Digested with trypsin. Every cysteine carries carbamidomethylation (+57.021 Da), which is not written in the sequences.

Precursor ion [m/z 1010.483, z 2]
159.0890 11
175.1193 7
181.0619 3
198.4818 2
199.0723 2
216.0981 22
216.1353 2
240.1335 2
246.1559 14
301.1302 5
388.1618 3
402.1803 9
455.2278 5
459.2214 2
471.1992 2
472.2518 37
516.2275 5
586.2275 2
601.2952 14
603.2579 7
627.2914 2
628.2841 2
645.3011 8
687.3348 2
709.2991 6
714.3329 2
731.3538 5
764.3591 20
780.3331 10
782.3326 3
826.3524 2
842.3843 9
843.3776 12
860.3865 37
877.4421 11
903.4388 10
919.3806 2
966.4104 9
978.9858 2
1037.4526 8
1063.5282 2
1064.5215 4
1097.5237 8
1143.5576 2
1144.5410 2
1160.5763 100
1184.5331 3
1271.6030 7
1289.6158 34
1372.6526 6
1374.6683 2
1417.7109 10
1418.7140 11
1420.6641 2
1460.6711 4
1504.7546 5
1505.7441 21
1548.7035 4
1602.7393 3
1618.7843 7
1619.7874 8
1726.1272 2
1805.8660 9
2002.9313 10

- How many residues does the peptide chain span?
  The peptide is 16 residues long.

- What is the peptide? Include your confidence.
    SQWNSKEPWLYEPEAR, very strong

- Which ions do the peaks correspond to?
  159.0890: immonium W, 175.1193: y1, 199.0723: b2-NH3, 216.0981: b2, 216.1353: SK internal, 246.1559: y2, 301.1302: WN internal, 388.1618: WNS internal, 402.1803: b3, 455.2278: y4-NH3, 459.2214: NSKE internal, 472.2518: y4, 516.2275: b4, 586.2275: b5-NH3, 601.2952: y5, 603.2579: b5, 731.3538: b6, 764.3591: y6, 842.3843: b7-H2O, 860.3865: b7, 877.4421: y7, 1063.5282: y8, 1143.5576: y9-NH3, 1160.5763: y9, 1271.6030: y10-H2O, 1289.6158: y10, 1417.7109: y11, 1418.7140: y11 iso1, 1504.7546: y12, 1548.7035: b12, 1618.7843: y13, 1619.7874: y13 iso1

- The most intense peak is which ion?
  The ion y9 accounts for m/z 1160.5763: the last 9 residues (PWLYEPEAR), charge 1+.

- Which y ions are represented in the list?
  y1, y2, y4, y5, y6, y7, y8, y9, y10, y11, y12 and y13.

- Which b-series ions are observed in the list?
  b2, b3, b4, b5, b6, b7 and b12.